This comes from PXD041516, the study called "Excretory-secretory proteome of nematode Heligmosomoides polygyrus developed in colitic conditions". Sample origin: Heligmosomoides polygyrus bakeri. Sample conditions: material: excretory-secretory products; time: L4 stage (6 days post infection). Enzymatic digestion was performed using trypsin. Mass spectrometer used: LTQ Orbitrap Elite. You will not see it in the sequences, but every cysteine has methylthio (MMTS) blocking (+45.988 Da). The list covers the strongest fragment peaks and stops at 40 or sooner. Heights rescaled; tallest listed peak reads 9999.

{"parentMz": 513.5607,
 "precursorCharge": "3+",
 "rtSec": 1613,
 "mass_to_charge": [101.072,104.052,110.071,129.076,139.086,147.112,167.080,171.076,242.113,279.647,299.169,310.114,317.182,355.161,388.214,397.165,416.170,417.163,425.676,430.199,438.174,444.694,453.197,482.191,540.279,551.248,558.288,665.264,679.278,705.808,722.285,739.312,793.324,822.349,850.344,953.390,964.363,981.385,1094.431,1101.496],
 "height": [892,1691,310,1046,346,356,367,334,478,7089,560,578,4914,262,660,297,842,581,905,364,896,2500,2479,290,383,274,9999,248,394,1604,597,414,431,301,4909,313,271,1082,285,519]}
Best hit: GADGHP(ox)GANGMP(ox)GAP(ox)GK 70%
Observed mass: 1537.660 Da
Peak identities: 147.112 (y1); 317.182 (y3); 388.214 (y4); 558.288 (y6); 279.647 (y6(2+)); 1101.496 (y12); 551.248 (y12(2+)); 705.808 (y15(2+)); 438.174 (b5); 679.278 (b8); 793.324 (b9); 397.165 (b9(2+)); 850.344 (b10); 425.676 (b10(2+)); 981.385 (b11); 1094.431 (b12); 299.169 (y3-H2O); 417.163 (b10-NH3(2+)); 964.363 (b11-NH3); 482.191 (b11-H2O(2+)); 101.072 (a2); 822.349 (a10); 953.390 (a11); 171.076 (internal-P(ox)G); 242.113 (internal-P(ox)GA); 310.114 (internal-DGH); 355.161 (internal-P(ox)GAP(ox)); 104.052 (immonium M); 110.071 (immonium H)